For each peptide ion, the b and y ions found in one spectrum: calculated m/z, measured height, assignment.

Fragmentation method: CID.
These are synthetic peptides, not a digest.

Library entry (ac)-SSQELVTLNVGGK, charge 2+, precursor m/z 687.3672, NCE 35
1227.62, 3 = b12
1170.60, 10 = b11
1113.58, 24 = b10
1029.59, 7 = y10
1014.51, 5 = b9
900.55, 31 = y9
787.38, 65 = b7
622.85, 7 = y12++
587.27, 97 = b5
579.33, 3 = y11++
474.18, 100 = b4
360.22, 17 = y4
345.14, 4 = b3
261.16, 19 = y3
204.13, 3 = y2

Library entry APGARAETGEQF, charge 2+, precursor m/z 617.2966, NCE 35
1068.51, 4 = b11
1065.50, 4 = y10
940.45, 33 = b10
937.44, 2 = y8
811.41, 6 = b9
781.34, 2 = y7
754.38, 10 = b8
710.30, 2 = y6
653.34, 16 = b7
581.26, 18 = y5
534.76, 100 = b11++
533.25, 2 = y10++
524.29, 4 = b6
504.74, 1 = y9++
480.21, 2 = y4
470.73, 13 = b10++
453.26, 4 = b5
406.21, 1 = b9++
297.16, 1 = b4
294.14, 6 = y2

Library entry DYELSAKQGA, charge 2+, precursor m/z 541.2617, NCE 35
992.47, 3 = b9
935.45, 28 = b8
807.39, 11 = b7
803.43, 35 = y8
679.29, 20 = b6
674.38, 57 = y7
608.26, 27 = b5
561.30, 100 = y6
521.22, 45 = b4
496.74, 64 = b9++
483.75, 14 = y9++
474.27, 46 = y5
468.23, 6 = b8++
408.14, 53 = b3
404.20, 7 = b7++
403.23, 37 = y4
402.22, 5 = y8++
279.10, 29 = b2
275.14, 9 = y3